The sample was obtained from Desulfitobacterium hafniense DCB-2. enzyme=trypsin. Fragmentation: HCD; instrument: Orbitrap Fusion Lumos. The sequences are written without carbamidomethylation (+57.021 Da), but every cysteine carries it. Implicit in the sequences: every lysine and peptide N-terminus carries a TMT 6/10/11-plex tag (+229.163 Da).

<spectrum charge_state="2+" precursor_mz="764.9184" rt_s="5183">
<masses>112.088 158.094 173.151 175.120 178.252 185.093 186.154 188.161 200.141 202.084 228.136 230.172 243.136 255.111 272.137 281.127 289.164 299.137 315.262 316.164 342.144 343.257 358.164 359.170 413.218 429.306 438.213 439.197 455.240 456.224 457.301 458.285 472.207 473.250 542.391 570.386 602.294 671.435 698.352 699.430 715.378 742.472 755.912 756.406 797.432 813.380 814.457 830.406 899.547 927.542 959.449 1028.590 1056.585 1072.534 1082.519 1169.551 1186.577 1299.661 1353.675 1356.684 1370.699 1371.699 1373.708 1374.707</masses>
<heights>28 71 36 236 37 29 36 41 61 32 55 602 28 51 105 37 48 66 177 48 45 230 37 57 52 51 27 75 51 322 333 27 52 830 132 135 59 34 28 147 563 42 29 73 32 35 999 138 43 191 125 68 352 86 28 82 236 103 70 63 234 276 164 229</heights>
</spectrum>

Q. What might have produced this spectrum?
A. LNIEDIEPSNR, firm

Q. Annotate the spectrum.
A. y1 at 175.12, y2 at 289.16, y4 at 473.25, y5 at 602.29, y6 at 715.38, y7 at 830.41, y8 at 959.45, y9 at 1072.53, y10 at 1186.58, b1 at 343.26, b2 at 457.30, b3 at 570.39, b4 at 699.43, b5 at 814.46, b6 at 927.54, b7 at 1056.59, y1-NH3 at 158.09, y2-NH3 at 272.14, y3-NH3 at 359.17, y4-H2O at 455.24, y4-NH3 at 456.22, y6-NH3 at 698.35, y7-NH3 at 813.38, y10-NH3 at 1169.55, b5-NH3 at 797.43, a1 at 315.26, a2 at 429.31, a3 at 542.39, a4 at 671.44, a6 at 899.55, a7 at 1028.59, precursor-H2O²⁺ at 755.91, precursor-NH3²⁺ at 756.41, int. PS at 185.09, int. NI-CO at 200.14, int. SN at 202.08, int. NI at 228.14, int. IE at 243.14, int. PSN-H2O at 281.13, int. PSN at 299.14, int. IED at 358.16, int. NIED at 472.21, immonium R-NH3 at 112.09, tag ion at 230.17

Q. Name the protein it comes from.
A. ABC transporter related (Dhaf_1560, B8FP85), residues 316 to 326.

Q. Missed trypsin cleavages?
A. There are none.